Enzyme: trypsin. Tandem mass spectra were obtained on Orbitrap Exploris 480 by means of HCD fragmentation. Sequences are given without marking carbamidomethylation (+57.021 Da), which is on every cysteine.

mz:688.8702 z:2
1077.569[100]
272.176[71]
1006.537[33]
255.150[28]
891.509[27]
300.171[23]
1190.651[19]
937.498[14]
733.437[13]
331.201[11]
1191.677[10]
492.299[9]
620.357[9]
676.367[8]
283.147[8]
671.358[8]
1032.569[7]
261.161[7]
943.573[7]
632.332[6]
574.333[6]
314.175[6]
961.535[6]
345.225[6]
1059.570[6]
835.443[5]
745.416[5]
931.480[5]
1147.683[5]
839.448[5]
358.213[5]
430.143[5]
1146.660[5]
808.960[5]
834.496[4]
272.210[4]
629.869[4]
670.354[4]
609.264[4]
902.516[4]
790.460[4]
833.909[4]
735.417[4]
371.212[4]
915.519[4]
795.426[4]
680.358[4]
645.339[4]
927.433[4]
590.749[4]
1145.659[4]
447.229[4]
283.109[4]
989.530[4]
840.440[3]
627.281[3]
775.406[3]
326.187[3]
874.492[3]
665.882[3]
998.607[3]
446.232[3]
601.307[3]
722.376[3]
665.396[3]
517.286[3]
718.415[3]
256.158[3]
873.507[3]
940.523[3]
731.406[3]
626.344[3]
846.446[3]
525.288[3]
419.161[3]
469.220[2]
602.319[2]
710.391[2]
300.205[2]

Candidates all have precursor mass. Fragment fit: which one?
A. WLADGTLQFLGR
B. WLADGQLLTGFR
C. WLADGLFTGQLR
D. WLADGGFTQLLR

Answer: A
A count of matched b and y ions gives 11 for A, 7 for B, 8 for C and 7 for D.

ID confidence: 99%
Peak labels:
* 345.225 = y3
* 492.299 = y4
* 620.357 = y5
* 733.437 = y6
* 834.496 = y7
* 891.509 = y8
* 1006.537 = y9
* 1077.569 = y10
* 1190.651 = y11
* 300.171 = b2
* 371.212 = b3
* 873.507 = y8-H2O
* 874.492 = y8-NH3
* 1059.570 = y10-H2O
* 272.176 = a2
* 680.358 = p-NH3(2+)
* 261.161 = int(FL)